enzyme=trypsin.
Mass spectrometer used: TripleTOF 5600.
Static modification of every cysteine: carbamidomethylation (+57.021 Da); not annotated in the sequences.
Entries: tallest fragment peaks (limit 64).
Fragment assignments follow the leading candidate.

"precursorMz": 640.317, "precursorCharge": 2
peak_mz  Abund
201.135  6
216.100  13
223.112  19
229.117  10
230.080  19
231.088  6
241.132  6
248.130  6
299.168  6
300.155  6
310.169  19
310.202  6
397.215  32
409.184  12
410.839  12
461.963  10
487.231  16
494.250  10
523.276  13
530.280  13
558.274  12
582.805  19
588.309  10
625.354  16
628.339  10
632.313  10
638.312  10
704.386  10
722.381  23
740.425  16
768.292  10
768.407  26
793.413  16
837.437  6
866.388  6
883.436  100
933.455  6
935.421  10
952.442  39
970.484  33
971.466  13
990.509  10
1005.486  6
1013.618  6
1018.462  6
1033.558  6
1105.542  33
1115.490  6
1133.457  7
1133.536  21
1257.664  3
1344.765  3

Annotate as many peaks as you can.
397.22 [y3 +SYK], 722.38 [y6 +PID], 793.41 [y7 +A], 582.81 [y10++ +NTR], 230.08 [b2 +DN], 487.23 [b4 +TR], 558.27 [b5 +A], 768.41 [b7 +PI], 883.44 [b8 +D], 1133.54 [b10 +SY], 1105.54 [a10], 216.10 [NT internal]

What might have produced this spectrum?
DNTRAPIDSYK (prob. 0.99)

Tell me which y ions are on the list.
y3, y6, y7 and y10.

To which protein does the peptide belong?
Serotransferrin (tfa, A0A8C7V6K1), residues 237 to 247; the same sequence is also encoded elsewhere (other genes: 2).